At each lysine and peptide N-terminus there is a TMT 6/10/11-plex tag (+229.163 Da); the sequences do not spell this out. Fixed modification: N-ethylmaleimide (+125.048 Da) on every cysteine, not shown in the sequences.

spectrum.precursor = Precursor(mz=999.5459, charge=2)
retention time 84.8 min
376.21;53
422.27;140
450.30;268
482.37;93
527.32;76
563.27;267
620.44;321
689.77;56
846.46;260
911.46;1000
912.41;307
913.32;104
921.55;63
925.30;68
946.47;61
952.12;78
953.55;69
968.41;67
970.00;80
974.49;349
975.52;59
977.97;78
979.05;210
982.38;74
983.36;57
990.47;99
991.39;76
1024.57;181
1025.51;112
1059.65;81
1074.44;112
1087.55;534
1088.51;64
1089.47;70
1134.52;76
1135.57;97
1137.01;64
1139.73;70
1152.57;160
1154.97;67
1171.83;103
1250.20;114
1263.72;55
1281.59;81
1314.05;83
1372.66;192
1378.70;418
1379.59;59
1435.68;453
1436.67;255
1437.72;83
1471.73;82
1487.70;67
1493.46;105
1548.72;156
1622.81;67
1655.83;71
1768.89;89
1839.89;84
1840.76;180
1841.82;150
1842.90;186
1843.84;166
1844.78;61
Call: GYLGPEQLPD(-h2o)CLK
Est. probability: 0.85
Competing matches: -
PTMs: dehydration on D10
Intensity explained: 63%
Taxon: Mus musculus
Ions assigned:
mz,ion
376.21,y1
422.27,a2
450.30,b2
563.27,b3
620.44,b4
689.77,y9^2
846.46,b6
911.46,y5
912.41,y5+i
946.47,a7
974.49,b7
975.52,b7+i
990.47,precursor-H2O^2
1024.57,y6
1025.51,y6+i
1087.55,b8
1088.51,b8+i
1134.52,y7-H2O
1135.57,y7-NH3
1152.57,y7
1281.59,b10 or y8
1378.70,y9
1379.59,y9+i
1435.68,y10
1436.67,y10+i
1548.72,y11
1622.81,b12

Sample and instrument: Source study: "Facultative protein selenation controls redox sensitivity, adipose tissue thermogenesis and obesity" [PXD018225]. The sample was taken from Mus musculus. The digest was prepared with trypsin. The peptide ions were fragmented by CID; the mass spectrometer was LTQ Orbitrap Velos. Fragments were measured at unit resolution, so match them within 0.5 m/z.